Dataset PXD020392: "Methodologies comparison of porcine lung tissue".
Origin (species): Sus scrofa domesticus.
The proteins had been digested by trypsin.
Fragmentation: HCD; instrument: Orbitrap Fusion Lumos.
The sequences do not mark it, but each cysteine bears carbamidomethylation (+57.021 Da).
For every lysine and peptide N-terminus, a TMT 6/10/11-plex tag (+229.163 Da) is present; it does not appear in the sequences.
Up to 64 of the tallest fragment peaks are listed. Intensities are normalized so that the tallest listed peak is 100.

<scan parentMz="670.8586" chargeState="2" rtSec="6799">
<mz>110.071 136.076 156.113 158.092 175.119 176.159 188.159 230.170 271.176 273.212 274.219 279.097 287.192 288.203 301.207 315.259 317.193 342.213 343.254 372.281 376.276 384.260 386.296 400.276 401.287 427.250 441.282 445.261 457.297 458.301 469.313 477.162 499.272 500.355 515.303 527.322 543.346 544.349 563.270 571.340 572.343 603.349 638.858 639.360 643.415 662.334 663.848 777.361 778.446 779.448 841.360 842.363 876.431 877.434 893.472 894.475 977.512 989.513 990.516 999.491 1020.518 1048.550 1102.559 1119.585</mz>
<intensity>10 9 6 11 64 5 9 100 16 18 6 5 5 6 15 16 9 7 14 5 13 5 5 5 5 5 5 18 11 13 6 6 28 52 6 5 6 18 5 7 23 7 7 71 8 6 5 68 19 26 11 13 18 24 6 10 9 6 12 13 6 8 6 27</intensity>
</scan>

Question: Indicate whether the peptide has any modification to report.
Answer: Yes. Modification(s): oxidation on M2.

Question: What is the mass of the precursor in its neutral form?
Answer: 1339.703 Da. Working: subtract the proton mass 1.00728 from the m/z, then multiply by 2.

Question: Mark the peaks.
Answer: 175.12 (y1 +R) | 288.20 (y2 +L) | 401.29 (y3 +L) | 500.36 (y4 +V) | 778.45 (y6 +YD) | 893.47 (y7 +D) | 301.21 (b1 +A) | 563.27 (b3 +M[+15.9949]D) | 841.36 (b5 +YD) | 158.09 (y1-NH3) | 271.18 (y2-NH3) | 384.26 (y3-NH3) | 499.27 (b3-CH4SO) | 662.33 (b4-CH4SO) | 777.36 (b5-CH4SO) | 876.43 (b6-CH4SO) | 989.51 (b7-CH4SO) | 273.21 (a1) | 638.86 (p-CH4SO++) | 136.08 (immonium Y) | 230.17 (intact tag)

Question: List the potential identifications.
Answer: AM[+15.9949]DYDVLLR
Posterior probability: 99%

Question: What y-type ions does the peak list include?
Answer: y1, y2, y3, y4, y6 and y7.

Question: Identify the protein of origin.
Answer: Laminin subunit beta-2 (LAMB2, A0A8D0Q8X1), residues 701 to 709; it is shared, with other genes numbering 18.

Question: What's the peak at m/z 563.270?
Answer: mz=563.270; ion=b3; description=the first 3 residues (AMD), charge 1+

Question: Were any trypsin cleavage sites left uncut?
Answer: None were missed.